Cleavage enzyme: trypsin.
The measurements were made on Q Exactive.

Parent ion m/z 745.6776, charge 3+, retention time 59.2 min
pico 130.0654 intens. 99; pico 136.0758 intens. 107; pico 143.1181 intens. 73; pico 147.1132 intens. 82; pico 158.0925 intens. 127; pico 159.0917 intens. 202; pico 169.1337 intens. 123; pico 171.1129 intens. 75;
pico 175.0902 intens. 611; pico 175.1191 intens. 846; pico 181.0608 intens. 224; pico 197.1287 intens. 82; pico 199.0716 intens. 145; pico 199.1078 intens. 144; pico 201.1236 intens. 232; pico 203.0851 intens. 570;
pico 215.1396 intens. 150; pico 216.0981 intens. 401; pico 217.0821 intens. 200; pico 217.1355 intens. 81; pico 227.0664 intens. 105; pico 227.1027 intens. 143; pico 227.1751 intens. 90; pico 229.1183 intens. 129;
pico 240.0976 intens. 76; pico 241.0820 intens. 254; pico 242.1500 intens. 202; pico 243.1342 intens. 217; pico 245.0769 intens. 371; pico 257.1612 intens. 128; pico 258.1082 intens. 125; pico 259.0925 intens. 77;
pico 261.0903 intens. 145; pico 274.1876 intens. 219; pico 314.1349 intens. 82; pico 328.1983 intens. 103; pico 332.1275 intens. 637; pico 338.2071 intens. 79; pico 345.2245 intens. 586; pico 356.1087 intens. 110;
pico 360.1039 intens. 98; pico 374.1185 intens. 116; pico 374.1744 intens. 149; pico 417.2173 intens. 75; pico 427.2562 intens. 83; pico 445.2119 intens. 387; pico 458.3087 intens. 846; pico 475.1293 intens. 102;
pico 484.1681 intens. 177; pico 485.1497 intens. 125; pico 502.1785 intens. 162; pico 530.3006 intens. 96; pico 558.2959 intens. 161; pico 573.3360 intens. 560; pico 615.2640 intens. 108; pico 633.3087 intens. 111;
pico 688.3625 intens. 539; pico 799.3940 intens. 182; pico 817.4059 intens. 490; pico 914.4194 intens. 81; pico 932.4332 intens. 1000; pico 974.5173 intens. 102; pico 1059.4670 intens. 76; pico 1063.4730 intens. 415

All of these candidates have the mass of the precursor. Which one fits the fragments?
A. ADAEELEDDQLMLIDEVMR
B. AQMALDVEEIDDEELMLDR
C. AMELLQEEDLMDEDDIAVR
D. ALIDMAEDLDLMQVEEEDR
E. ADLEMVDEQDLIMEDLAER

The answer is AMELLQEEDLMDEDDIAVR, option C. Matched fragment ions of the b and y series: 2 for A, 1 for B, 14 for C, 1 for D and 1 for E.

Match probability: 99%
Peaks accounted for:
mz,ion
143.1181,int(AV-CO)
158.0925,y1-NH3
171.1129,int(AV)
175.0902,a2
175.1191,y1
201.1236,int(DL-CO)
203.0851,b2
215.1396,int(EL-CO)
217.0821,int(ED-CO)
227.0664,int(ED-H2O)
227.1751,int(LL)
229.1183,int(DL)
240.0976,int(QE-H2O)
241.0820,int(EE-H2O)
242.1500,int(LQ)
243.1342,int(EL)
245.0769,int(ED)
257.1612,y2-NH3
258.1082,int(QE)
259.0925,int(EE)
261.0903,int(ME)
274.1876,y2
328.1983,y3-NH3
332.1275,b3
345.2245,y3
356.1087,int(EED-H2O)
360.1039,int(DED)
374.1185,int(EED)
374.1744,int(MEL)
417.2173,a4
445.2119,b4
458.3087,y4
475.1293,int(DEDD)
502.1785,int(QEED)
530.3006,a5
558.2959,b5
573.3360,y5
688.3625,y6
799.3940,y7-H2O
817.4059,y7
914.4194,y8-H2O
932.4332,y8
1059.4670,b9
1063.4730,y9